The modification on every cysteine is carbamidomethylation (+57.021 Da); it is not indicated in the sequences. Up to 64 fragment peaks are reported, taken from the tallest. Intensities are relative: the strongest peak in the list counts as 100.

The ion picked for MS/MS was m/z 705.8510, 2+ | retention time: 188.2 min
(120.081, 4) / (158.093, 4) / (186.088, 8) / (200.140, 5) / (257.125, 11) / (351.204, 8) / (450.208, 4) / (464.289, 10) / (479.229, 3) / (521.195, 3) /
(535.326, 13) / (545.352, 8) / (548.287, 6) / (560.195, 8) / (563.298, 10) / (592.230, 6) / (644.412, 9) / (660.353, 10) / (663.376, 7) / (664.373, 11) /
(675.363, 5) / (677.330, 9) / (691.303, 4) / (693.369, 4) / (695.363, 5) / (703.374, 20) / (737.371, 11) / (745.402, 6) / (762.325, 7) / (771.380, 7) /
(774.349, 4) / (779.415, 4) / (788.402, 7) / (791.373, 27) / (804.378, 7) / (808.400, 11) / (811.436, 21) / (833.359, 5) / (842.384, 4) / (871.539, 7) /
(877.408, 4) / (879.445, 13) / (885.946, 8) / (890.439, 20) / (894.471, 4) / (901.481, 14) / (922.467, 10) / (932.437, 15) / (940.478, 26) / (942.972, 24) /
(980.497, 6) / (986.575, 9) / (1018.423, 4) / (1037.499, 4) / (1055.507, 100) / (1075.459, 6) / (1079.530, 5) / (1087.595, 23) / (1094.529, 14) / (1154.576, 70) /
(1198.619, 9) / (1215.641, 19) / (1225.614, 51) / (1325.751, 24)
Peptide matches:
#1 NAAVDEFEALGFK: confident
PTMs: none; Elemental formula: C64H95N15O21; Monoisotopic mass: 1409.6827 Da; Precursor error: +3.4 ppm; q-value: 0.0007; Species: Toxoplasma gondii; Measured neutral mass: 1409.687 Da; Stretches of unproven order: N1-A2, G11-K13
Peak annotations: 120.081 [Imm-F], 158.093 [a2+], 186.088 [b2+], 257.125 [b3+], 351.204 [y3+], 464.289 [y4+], 535.326 [y5+], 664.373 [y6+], 811.436 [y7+], 922.467 [y8-H2O+], 940.478 [y8+], 1037.499 [y9-H2O+], 1055.507 [y9+], 1154.576 [y10+], 1225.614 [y11+]

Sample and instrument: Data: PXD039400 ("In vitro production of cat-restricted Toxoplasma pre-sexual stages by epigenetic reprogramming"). The study covers Homo sapiens and Toxoplasma gondii RH. Recorded for this sample: strain: RH AP2XII-1 mAID / AP2XI-2 mAID; material: infected human foreskin fibroblast cells; genotype: AP2XII-1 and AP2XI-2 conditional double knockdown (auxin-inducible degron); treatment: indole-3-acetic acid (AP2 depletion); time: 48 h; medium: DMEM with 10% fetal bovine serum. Enzymatic digestion was performed using trypsin. The experiment used Q Exactive HF as its mass spectrometer.